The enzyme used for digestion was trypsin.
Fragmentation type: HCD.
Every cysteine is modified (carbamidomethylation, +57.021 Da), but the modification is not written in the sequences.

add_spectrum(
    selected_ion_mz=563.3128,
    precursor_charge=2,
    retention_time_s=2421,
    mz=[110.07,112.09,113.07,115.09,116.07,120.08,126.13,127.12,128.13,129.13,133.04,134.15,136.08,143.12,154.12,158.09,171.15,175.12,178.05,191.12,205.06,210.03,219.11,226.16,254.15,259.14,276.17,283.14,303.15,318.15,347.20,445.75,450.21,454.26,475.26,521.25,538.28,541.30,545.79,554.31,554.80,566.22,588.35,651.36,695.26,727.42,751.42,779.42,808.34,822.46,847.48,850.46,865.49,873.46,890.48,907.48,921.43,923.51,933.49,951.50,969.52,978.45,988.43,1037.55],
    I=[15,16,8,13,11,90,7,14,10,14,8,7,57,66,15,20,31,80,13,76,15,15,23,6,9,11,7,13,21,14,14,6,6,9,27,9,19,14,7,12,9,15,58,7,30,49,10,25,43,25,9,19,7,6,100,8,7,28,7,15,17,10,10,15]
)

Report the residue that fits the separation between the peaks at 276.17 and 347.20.
That is a gap of 71.03, so it matches alanine (A) (residue mass 71.04).

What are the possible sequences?
AFYRIQATR
Posterior probability: 0.99

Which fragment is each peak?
{"175.12": "y1", "276.17": "y2", "347.20": "y3", "475.26": "y4", "588.35": "y5", "454.26": "y7(2+)", "219.11": "b2", "538.28": "b4", "651.36": "b5", "779.42": "b6", "850.46": "b7", "951.50": "b8", "158.09": "y1-NH3", "259.14": "y2-NH3", "727.42": "y6-NH3", "890.48": "y7-NH3", "445.75": "y7-NH3(2+)", "1037.55": "y8-NH3", "521.25": "b4-NH3", "933.49": "b8-H2O", "191.12": "a2", "751.42": "a6", "822.46": "a7", "923.51": "a8", "554.31": "prec-H2O(2+)", "554.80": "prec-NH3(2+)", "112.09": "Imm-R-NH3", "120.08": "Imm-F", "136.08": "Imm-Y"}

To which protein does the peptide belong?
Sodium/calcium exchanger 3 (Slc8a3, S4R2P9, Mus musculus), residues 352 to 360; it is shared, with other genes numbering 4.

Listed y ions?
y1, y2, y3, y4, y5 and y7.